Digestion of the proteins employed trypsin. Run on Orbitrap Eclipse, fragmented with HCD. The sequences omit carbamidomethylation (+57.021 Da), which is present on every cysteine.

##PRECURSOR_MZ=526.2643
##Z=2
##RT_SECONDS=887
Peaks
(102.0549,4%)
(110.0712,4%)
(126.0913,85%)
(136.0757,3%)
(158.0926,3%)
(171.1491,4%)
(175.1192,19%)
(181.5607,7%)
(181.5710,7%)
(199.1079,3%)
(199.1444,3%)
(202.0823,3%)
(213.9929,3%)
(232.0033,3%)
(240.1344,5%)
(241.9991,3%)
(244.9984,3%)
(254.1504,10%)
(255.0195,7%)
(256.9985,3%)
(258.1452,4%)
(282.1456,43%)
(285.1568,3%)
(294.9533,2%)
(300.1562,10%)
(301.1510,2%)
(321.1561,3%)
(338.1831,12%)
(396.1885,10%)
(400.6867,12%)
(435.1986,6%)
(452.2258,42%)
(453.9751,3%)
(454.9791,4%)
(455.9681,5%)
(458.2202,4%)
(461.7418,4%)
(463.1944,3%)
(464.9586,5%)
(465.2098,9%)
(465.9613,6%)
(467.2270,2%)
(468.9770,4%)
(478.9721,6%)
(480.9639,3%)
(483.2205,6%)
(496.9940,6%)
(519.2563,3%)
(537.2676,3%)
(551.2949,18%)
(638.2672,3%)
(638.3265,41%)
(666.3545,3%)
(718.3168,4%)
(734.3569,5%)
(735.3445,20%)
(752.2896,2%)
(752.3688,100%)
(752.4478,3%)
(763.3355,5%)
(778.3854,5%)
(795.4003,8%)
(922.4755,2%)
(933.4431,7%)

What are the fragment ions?
175.1192 -> y1; 338.1831 -> y2; 452.2258 -> y3; 551.2949 -> y4; 638.3265 -> y5; 752.3688 -> y6; 922.4755 -> y7; 461.7418 -> y7++; 300.1562 -> b2; 158.0926 -> y1-NH3; 321.1561 -> y2-NH3; 435.1986 -> y3-NH3; 734.3569 -> y6-H2O; 735.3445 -> y6-NH3; 282.1456 -> b2-H2O; 396.1885 -> b3-H2O; 483.2205 -> b4-H2O; 102.0549 -> a1; 202.0823 -> int NS; 285.1568 -> int K[Acetyl]N; 301.1510 -> int NSV; 126.0913 -> imm K(ac)-NH3; 136.0757 -> imm Y

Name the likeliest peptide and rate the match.
EK[Acetyl]NSVNYR (high)

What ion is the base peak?
m/z 752.3688 is y6: the last 6 residues (NSVNYR), charge 1+.

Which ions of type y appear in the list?
y1, y2, y3, y4, y5, y6 and y7.

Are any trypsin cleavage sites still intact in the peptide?
There are none.

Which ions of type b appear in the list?
b2.